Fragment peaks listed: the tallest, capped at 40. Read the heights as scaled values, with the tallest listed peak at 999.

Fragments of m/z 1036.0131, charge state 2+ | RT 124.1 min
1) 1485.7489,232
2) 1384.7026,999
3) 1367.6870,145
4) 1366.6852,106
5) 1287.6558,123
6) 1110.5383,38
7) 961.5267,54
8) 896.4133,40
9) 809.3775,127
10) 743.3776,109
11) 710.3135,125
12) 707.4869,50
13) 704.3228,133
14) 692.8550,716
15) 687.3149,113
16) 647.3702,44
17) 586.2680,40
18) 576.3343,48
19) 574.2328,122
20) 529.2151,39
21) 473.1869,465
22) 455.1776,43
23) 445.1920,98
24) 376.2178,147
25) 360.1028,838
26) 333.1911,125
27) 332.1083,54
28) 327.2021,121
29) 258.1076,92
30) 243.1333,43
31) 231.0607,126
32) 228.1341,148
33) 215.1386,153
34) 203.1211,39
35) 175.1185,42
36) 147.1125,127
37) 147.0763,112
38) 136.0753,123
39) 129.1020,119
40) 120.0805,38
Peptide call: DN[+0.9840]EIITPPNDNSLASITQK (98%)
Elemental formula: C87H143N23O35
Calculated mass: 2070.0117 Da
Error: -0.0 ppm
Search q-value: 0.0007
Neutral mass: 2070.012 Da
Identified fragments:
* 1384.7026 = y13
* 360.1028 = b3
* 692.8550 = y13 2+
* 473.1869 = b4
* 1485.7489 = y14
* 215.1386 = internal-IT
* 376.2178 = y3
* 1367.6870 = y13-NH3
* 147.1125 = y1
* 231.0607 = b2
* 1287.6558 = y12
* 129.1020 = y1-H2O
* 687.3149 = b6
* 743.3776 = y14 2+
* 1366.6852 = y13-H2O
* 445.1920 = a4
* 961.5267 = y9
* 332.1083 = a3
* 576.3343 = y5
* 647.3702 = y6
* 455.1776 = b4-H2O
* 243.1333 = internal-EI
* 586.2680 = b5

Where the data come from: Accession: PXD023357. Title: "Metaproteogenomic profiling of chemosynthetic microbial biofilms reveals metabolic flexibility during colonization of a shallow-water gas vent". Experimental condition: organism: microbial mat metagenome (Epsilon- and Gammaproteobacteria); material: filamentous microbial biofilm; setting: shallow-water marine gas vent, about 3 m depth; extract: total protein, Laemmli buffer and urea, in-gel trypsin digest; method: label-free nanoLC-MS/MS, C18, Q Exactive HF, data-dependent acquisition. For digestion, trypsin was used.